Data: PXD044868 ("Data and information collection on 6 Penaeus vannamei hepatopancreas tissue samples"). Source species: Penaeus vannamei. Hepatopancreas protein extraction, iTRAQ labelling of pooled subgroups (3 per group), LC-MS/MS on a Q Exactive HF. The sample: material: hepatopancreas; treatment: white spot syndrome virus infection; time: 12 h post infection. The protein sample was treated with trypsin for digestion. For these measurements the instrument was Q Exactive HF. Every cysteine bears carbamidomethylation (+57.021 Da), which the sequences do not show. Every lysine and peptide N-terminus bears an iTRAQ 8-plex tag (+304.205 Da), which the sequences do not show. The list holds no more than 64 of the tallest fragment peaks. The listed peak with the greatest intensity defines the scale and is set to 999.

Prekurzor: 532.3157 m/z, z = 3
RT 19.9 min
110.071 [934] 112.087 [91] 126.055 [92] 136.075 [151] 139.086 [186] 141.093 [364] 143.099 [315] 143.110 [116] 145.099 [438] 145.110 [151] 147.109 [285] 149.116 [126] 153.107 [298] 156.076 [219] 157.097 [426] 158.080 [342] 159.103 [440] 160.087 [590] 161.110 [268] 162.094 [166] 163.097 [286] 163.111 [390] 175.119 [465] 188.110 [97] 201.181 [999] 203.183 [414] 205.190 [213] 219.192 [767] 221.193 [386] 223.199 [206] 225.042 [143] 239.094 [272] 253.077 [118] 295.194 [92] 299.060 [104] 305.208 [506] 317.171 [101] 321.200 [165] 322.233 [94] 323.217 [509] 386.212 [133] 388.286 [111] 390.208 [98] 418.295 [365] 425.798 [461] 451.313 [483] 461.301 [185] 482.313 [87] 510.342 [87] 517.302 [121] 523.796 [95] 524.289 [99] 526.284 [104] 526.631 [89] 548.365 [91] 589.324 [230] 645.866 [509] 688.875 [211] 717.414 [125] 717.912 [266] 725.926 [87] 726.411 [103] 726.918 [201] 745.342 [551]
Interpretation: LKPEEQSR, probability 90%
Backbone bonds with an ion: 4 of 7
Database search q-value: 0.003
Precursor neutral mass: 1593.925 Da
Residues whose order the peaks leave open: P3-E5, Q6-S7
Fragment assignments:
- y6, 745.342
- y1, 175.119
- b2^2+, 425.798
- b1, 418.295
- y7^2+, 589.324
- y3, 390.208
- Imm-R-17, 112.087